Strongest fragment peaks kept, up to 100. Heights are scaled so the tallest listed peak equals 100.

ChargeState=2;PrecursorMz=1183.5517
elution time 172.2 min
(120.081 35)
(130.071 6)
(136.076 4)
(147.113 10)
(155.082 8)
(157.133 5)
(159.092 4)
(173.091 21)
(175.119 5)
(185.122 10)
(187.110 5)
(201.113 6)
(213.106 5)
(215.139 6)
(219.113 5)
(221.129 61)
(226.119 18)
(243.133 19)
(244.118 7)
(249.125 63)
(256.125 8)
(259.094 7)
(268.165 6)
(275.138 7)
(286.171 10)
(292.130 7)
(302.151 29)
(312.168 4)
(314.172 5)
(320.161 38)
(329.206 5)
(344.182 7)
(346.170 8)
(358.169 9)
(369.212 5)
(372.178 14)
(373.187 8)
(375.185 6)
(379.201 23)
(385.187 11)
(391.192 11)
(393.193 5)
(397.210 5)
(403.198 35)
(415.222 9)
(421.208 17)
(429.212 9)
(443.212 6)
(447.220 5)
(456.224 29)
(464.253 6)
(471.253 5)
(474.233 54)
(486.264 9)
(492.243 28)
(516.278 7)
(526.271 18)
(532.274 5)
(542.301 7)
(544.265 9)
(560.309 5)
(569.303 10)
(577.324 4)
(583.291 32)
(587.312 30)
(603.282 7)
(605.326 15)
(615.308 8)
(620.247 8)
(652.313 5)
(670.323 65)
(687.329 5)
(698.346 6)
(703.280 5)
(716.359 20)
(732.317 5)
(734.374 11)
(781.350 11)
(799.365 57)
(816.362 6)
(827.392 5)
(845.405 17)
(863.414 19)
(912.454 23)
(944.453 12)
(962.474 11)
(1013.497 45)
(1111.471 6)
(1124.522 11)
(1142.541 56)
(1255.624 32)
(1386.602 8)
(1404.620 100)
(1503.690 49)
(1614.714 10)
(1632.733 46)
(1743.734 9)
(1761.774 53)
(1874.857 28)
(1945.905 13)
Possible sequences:
* TFATALEEVC(mmts)IETIESGFMTK - confident, 99%
Modified residues: methylthio (MMTS) blocking on C10
Formula: C103H164N22O35S3
Measured neutral mass: 2365.089 Da
Order taken from the database: T1-F2, M19-T20
Fragment assignments: 120.081 Imm-F | 147.113 y1 | 155.082 internal-AT-H2O | 173.091 internal-AT | 215.139 internal-TI | 219.113 internal-FA | 221.129 a2 | 243.133 internal-LE | 249.125 b2 | 259.094 internal-EE | 292.130 internal-SGF | 302.151 b3-H2O | 314.172 internal-ALE | 320.161 b3 | 344.182 internal-IET | 372.178 internal-LEE | 379.201 y3 | 403.198 b4-H2O | 415.222 internal-TALE | 421.208 b4 | 443.212 internal-ALEE | 464.253 a5 | 474.233 b5-H2O | 492.243 b5 | 526.271 y4 | 583.291 y5 | 605.326 b6 | 652.313 y6-H2O | 670.323 y6 | 716.359 b7-H2O | 734.374 b7 | 781.350 y7-H2O | 799.365 y7 | 845.405 b8-H2O | 863.414 b8 | 912.454 y8 | 962.474 b9 | 1013.497 y9 | 1111.471 b10 | 1124.522 y10-H2O | 1142.541 y10 | 1255.624 y11 | 1386.602 y12-H2O | 1404.620 y12 | 1503.690 y13 | 1614.714 y14-H2O | 1632.733 y14 | 1761.774 y15 | 1874.857 y16 | 1945.905 y17

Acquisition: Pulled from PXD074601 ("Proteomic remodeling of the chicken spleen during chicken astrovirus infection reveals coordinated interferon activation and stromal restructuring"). Source organism: Gallus gallus. Recorded for this sample: strain: specific-pathogen-free White Leghorn; material: spleen; time: 4 days post-infection. Digestion protease: trypsin. Instrument = Q Exactive.